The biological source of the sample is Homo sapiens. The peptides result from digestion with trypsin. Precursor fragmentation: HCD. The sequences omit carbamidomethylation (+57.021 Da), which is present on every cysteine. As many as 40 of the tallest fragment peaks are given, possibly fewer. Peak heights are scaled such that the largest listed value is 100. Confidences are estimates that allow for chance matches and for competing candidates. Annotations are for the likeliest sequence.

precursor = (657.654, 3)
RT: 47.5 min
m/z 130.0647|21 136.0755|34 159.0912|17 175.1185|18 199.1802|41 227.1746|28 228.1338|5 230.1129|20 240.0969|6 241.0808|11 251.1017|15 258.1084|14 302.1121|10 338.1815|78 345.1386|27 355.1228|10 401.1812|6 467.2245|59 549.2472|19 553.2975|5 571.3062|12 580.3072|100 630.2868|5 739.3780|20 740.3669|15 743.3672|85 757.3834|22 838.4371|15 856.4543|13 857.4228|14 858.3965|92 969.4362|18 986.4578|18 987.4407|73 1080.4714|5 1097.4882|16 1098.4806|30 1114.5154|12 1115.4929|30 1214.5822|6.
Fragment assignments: imm Y 136.0755 | imm W 159.0912 | y1 175.1185 | a2 199.1802 | b2 227.1746 | int VQ 228.1338 | int TQ 230.1129 | int QE-H2O 240.0969 | int QE 258.1084 | int DW 302.1121 | y2 338.1815 | int TQD 345.1386 | int DWV 401.1812 | y3 467.2245 | y8-H2O(2+) 549.2472 | b5-H2O 553.2975 | b5 571.3062 | y4 580.3072 | b6-H2O 739.3780 | y5 743.3672 | b6 757.3834 | b7-H2O 838.4371 | b7 856.4543 | y6 858.3965 | y7-H2O 969.4362 | y7 987.4407 | y8-H2O 1097.4882 | y8-NH3 1098.4806 | y8 1115.4929
Candidate peptides:
  LLTQDWVQEN(+0.98)YLEYR (prob. 98%)
Formula: C90H131N21O29 | Intensity explained: 87% | Bonds covered: 11 of 14 | Precursor neutral mass: 1969.940 Da | Residues whose order the peaks leave open: T3-D5